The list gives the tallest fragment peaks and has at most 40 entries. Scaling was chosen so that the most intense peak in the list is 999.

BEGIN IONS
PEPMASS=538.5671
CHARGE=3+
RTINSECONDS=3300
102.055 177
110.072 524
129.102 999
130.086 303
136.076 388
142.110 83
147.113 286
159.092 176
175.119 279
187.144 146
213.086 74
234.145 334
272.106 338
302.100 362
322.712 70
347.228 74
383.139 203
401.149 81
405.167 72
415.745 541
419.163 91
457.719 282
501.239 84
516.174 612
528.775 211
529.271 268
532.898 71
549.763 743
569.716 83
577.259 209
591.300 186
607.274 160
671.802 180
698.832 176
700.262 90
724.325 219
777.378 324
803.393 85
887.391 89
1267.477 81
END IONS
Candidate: C[Pyro-carbamidomethyl]KEDPSHWDEISK (leaning, 75%)
Peak identities:
- 147.113: y1
- 234.145: y2
- 347.228: y3
- 591.300: y5
- 777.378: y6
- 457.719: y7++
- 501.239: y8++
- 549.763: y9++
- 607.274: y10++
- 671.802: y11++
- 272.106: b2
- 401.149: b3
- 516.174: b4
- 700.262: b6
- 419.163: b7++
- 569.716: b9++
- 1267.477: b10
- 129.102: y1-H2O
- 130.086: y1-NH3
- 383.139: b3-H2O
- 532.898: parent-NH3+++
- 213.086: internal-DP
- 102.055: imm E
- 110.072: imm H
- 159.092: imm W

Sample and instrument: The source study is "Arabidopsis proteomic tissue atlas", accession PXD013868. The sample originates from Arabidopsis thaliana. Conditions of this sample: strain: Columbia-0; genotype: wild type. The proteins were cleaved with trypsin. Data were collected with HCD fragmentation on Q Exactive HF.